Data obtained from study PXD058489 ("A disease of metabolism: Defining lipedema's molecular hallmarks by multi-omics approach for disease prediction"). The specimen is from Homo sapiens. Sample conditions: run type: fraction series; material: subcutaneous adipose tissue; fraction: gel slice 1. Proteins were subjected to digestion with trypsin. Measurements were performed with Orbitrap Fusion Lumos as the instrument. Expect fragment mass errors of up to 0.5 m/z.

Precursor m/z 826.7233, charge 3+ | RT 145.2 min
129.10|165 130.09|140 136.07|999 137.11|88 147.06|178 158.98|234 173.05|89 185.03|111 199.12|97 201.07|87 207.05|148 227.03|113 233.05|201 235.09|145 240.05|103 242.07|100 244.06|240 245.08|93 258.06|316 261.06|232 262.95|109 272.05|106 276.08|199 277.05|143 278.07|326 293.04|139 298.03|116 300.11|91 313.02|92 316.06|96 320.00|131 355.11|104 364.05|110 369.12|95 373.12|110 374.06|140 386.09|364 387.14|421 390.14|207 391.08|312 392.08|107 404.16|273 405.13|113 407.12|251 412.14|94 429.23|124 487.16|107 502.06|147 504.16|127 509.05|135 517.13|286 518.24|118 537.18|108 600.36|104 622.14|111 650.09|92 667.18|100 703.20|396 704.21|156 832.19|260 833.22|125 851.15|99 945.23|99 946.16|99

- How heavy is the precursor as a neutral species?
  It is 2477.148 Da, since (m/z − 1.00728) × 3 gives that value.

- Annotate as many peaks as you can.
  immonium Y at 136.07; y3-NH3 at 387.14; y5 at 703.20; b2 at 278.07; y2-H2O at 258.06; y4 at 517.13; y3 at 404.16; b3 at 407.12; immonium W at 158.98; b2-NH3 at 261.06; y2 at 276.08; y1 at 147.06; y5 13C at 704.21; y4 13C at 518.24; b4-NH3 at 537.18; b5 at 667.18

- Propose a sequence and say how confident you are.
  YNEFLLAYEAGDM[Oxidation]LEWIQEK
Reliability: very high

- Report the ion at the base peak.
  The ion at m/z 136.07 is immonium Y, corresponding to the immonium ion of tyrosine.

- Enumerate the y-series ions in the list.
  y1, y2, y3, y4 and y5.

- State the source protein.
  Spectrin alpha chain, erythrocytic 1 (SPTA1, P02549), residues 1082 to 1101.